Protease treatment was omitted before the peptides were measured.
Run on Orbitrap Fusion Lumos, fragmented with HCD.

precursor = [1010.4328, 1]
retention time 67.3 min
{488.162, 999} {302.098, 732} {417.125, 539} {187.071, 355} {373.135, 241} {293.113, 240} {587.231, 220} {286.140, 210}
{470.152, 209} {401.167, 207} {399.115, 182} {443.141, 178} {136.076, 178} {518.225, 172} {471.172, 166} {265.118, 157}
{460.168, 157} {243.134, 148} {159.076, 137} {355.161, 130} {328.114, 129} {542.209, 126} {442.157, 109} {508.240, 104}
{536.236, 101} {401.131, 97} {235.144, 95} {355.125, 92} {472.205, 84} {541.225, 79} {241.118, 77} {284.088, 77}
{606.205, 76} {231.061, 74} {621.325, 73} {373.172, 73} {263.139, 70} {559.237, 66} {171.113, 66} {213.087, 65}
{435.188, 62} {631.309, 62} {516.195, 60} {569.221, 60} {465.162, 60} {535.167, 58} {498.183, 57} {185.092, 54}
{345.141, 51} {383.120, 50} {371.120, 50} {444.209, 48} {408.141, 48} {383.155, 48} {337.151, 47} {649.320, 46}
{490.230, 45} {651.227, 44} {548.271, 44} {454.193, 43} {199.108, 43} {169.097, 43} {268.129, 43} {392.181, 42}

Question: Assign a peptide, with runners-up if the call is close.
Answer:
1. DADDAVYEL	near certain

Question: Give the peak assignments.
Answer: 136.08: Y immonium; 159.08: a2; 171.11: internal AV; 187.07: b2; 231.06: internal DD; 235.14: internal VY-CO; 243.13: y2-H2O; 263.14: internal VY; 265.12: internal YE-CO; 286.14: internal DAV; 293.11: internal YE; 302.10: b3; 373.14: internal ADDA; 392.18: internal VYE; 399.12: b4-H2O; 401.17: internal DDAV; 417.13: b4; 460.17: a5; 470.15: b5-H2O; 488.16: b5; 559.24: a6; 569.22: b6-H2O; 587.23: b6

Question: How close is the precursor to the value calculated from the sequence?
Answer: m/z (calc) = 1010.4313; error = +1.5 ppm.